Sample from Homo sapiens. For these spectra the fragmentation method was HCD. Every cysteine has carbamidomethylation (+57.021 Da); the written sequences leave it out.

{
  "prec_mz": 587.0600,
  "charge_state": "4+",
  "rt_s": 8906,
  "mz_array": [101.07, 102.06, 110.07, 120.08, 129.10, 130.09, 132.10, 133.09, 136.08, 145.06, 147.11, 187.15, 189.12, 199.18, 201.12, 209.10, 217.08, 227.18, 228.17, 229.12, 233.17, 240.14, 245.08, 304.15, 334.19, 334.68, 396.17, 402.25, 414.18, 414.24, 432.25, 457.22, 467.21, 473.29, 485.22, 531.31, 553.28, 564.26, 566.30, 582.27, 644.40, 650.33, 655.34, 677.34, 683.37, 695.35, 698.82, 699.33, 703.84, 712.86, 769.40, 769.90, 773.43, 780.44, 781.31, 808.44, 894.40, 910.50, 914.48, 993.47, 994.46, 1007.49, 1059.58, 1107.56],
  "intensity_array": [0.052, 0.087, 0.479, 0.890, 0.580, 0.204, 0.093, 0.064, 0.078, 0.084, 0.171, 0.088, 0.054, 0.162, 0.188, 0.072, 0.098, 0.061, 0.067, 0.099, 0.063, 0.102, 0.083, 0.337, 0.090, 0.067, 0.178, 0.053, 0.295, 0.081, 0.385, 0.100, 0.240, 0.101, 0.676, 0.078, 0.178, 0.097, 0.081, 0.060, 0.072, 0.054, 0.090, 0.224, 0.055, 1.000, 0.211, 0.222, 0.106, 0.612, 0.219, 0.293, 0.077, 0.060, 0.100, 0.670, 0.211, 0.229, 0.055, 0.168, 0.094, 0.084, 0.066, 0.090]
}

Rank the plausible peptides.
EFHAPLIIDENGVHELVKN[Deamidated]GI, 0.99

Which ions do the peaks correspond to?
695.35 = b6, 120.08 = imm F, 485.22 = b4, 808.44 = b7, 712.86 = y13^2+, 110.07 = imm H, 432.25 = y4, 304.15 = y3, 414.18 = b3, 769.90 = y14^2+ 13C, 467.21 = b4-18, 910.50 = y8, 677.34 = b6-18, 769.40 = y14^2+, 201.12 = internal ID-28, 396.17 = b3-18, 199.18 = internal LI-28, 703.84 = y13-18^2+, 457.22 = a4, 229.12 = internal ID, 217.08 = internal DE-28, 564.26 = b5-18, 132.10 = y1, 1107.56 = b20^2+, 655.34 = y12^2+, 102.06 = a1, 245.08 = internal DE, 414.24 = y4-18, 531.31 = y5, 773.43 = y7, 644.40 = y6, 209.10 = internal HA, 227.18 = internal LI, 780.44 = a7, 582.27 = b5, 189.12 = y2

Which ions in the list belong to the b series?
b3, b4, b5, b6, b7 and b20.